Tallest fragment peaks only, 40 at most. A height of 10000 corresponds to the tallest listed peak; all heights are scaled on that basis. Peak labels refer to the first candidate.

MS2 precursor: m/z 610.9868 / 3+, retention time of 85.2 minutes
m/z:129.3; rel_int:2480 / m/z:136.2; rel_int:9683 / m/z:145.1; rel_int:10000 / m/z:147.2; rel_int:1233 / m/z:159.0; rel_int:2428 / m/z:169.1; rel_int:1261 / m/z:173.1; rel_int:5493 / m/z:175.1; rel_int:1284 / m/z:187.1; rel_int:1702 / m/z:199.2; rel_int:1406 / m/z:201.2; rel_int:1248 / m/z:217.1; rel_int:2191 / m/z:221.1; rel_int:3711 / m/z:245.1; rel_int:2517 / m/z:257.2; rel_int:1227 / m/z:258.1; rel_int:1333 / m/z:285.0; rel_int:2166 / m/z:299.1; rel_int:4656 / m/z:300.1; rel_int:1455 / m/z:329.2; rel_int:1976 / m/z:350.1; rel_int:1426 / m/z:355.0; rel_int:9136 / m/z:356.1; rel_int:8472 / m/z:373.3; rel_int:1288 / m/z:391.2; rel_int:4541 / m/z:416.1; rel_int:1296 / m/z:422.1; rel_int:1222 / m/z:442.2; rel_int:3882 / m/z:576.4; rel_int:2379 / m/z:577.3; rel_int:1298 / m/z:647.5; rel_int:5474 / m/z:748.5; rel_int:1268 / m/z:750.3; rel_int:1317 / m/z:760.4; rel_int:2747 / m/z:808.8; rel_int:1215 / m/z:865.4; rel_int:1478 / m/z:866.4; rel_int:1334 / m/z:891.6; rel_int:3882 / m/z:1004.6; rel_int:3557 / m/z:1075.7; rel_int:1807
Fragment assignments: 147.2 (y1); 391.2 (y3); 576.4 (y5); 647.5 (y6); 760.4 (y7); 891.6 (y8); 1004.6 (y9); 1075.7 (y10); 748.5 (y14(2+)); 865.4 (y16(2+)); 173.1 (b2); 373.3 (y3-18); 145.1 (a2); 136.2 (imm Y)
Proposed sequence: TAYYDAAALMLAGKPFK, probability 0.99
Mods: none | Elemental formula: C86H131N19O23S | Precursor mass error: -0.0 ppm | Explained intensity: 46% | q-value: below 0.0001 | Source protein: Acyl-CoA dehydrogenase FadE19 (MSMEI_4598, I7GDZ5) | Residues: 305-321 | Species: Mycolicibacterium smegmatis | Measured neutral mass: 1829.939 Da | Order not shown by the fragments: Y4-A7, G13-K14, P15-F16

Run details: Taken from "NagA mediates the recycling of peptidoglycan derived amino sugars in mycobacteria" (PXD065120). This sample is of Mycolicibacterium smegmatis origin. Conditions of this sample: material: whole cells; medium: Middlebrook 7H9; time: mid-exponential phase (OD600 0.8); genotype: nagA deletion mutant. Proteins were proteolysed with trypsin. Mass spectrometer: Orbitrap Fusion. Fragment masses are of low resolution, good to about 0.5 m/z.